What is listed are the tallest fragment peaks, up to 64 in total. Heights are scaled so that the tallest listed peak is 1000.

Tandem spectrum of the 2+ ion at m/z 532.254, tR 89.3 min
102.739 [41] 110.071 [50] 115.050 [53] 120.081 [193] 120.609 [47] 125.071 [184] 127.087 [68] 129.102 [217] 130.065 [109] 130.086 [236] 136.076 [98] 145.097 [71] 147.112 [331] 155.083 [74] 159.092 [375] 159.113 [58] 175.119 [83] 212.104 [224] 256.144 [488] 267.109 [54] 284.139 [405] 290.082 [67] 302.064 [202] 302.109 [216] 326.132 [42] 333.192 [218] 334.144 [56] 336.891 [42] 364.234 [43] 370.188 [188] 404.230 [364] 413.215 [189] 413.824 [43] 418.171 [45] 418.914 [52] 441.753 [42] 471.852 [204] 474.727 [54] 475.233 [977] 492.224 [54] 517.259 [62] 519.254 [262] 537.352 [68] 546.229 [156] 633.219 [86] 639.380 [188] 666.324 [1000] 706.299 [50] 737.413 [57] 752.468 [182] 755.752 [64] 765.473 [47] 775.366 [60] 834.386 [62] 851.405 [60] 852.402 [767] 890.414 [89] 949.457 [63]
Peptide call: GGPWFDAWK
Estimated confidence: 99%
Lower-ranked matches: nothing close
Mods: none
Molecular formula: C53H66N12O12
Share of listed intensity explained: 65%
Backbone bonds with an ion: 7 of 8
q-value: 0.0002
Order taken from the database: none
Interpreted peaks: 115.050 [b2], 120.081 [Imm-F], 127.087 [internal-GP-CO], 129.102 [y1-H2O], 130.086 [y1-NH3], 147.112 [y1], 155.083 [internal-GP], 159.092 [Imm-W], 212.104 [b3], 256.144 [internal-PW-CO], 284.139 [internal-PW], 333.192 [y2], 404.230 [y3], 475.233 [y7²⁺], 519.254 [y4], 666.324 [y5], 834.386 [y6-H2O], 852.402 [y6], 949.457 [y7]

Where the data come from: The sample was obtained from Arabidopsis thaliana. Atlas of the proteome and phosphoproteome of 30 tissues of Arabidopsis thaliana Col-0, with protein complex profiling by size-exclusion chromatography in leaf, flower and root, and a seed protein chase experiment with cycloheximide or MG132 over 8 to 24 h. Each sample was deeply fractionated offline, so runs are fractions of samples. enzyme=trypsin. The mass spectrometer used was Q Exactive HF, with HCD as the fragmentation method.